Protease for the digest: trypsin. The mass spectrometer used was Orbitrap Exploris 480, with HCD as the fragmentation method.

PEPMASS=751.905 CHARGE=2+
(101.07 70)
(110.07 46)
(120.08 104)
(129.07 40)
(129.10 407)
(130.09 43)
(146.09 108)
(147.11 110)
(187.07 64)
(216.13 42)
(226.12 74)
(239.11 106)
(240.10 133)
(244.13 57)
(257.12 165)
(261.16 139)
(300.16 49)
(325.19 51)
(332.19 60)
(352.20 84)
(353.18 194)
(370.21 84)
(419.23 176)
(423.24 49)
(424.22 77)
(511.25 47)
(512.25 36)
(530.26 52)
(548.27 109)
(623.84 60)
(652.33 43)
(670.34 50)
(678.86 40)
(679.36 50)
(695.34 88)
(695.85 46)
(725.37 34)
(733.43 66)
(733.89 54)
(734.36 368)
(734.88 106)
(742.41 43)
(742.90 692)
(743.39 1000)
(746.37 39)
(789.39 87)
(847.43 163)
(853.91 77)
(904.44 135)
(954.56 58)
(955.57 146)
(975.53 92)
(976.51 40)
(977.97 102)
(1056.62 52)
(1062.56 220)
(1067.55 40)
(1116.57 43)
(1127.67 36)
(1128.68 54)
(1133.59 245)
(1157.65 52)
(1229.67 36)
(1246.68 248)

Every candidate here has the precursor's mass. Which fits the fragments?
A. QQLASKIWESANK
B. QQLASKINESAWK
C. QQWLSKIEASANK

A
b and y ions matched: 16 for A, 12 for B and 8 for C.

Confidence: secure, 99%
Peak annotations: 101.07 a1, 129.10 y1-H2O, 130.09 y1-NH3, 147.11 y1, 216.13 SK internal, 239.11 b2-H2O, 240.10 b2-NH3, 244.13 y2-NH3, 257.12 b2, 261.16 y2, 332.19 y3, 352.20 b3-H2O, 353.18 b3-NH3, 370.21 b3, 419.23 y4, 423.24 b4-H2O, 424.22 y7 2+, 511.25 b5-NH3, 530.26 y5-H2O, 548.27 y5, 623.84 y11 2+, 670.34 b12-NH3 2+, 678.86 b12 2+, 679.36 y12-NH3 2+, 734.36 y6, 742.90 prec-H2O 2+, 743.39 prec-NH3 2+, 847.43 y7, 975.53 y8, 1062.56 y9, 1067.55 b9-NH3, 1116.57 y10-NH3, 1133.59 y10, 1229.67 y11-NH3, 1246.68 y11